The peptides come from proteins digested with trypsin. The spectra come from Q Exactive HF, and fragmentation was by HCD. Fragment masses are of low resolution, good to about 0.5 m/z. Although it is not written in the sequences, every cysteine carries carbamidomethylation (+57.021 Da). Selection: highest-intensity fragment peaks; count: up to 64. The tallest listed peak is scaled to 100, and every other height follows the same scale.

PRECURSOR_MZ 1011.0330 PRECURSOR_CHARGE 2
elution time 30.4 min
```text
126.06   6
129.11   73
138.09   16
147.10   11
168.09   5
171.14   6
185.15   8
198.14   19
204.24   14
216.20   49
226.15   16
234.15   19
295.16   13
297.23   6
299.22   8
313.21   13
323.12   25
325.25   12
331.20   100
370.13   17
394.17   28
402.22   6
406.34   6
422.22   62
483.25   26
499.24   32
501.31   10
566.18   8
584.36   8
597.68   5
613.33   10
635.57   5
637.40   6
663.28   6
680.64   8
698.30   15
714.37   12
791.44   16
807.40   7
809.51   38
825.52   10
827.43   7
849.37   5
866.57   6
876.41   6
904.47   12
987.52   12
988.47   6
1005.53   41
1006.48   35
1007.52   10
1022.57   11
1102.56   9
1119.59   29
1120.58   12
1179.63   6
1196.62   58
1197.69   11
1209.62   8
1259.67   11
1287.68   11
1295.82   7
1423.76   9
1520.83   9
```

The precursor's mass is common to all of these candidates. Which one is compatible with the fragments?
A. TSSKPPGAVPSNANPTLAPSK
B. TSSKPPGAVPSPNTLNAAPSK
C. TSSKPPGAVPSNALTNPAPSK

C, sequence TSSKPPGAVPSNALTNPAPSK. Count of matched b and y ions: 13 for A, 11 for B and 16 for C.

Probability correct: 99%
Ion assignments:
  147.10 y1
  234.15 y2
  331.20 y3
  402.22 y4
  499.24 y5
  613.33 y6
  714.37 y7
  827.43 y8
  1196.62 y12
  1295.82 y13
  1423.76 y15
  1520.83 y16
  809.51 y17++
  501.31 b5
  825.52 b9
  129.11 y1-H2O
  313.21 y3-H2O
  1179.63 y12-NH3
  171.14 b2-H2O
  483.25 b5-H2O
  637.40 b7-H2O
  807.40 b9-H2O
  904.47 b10-H2O
  698.30 a8
  1197.69 y12 M+1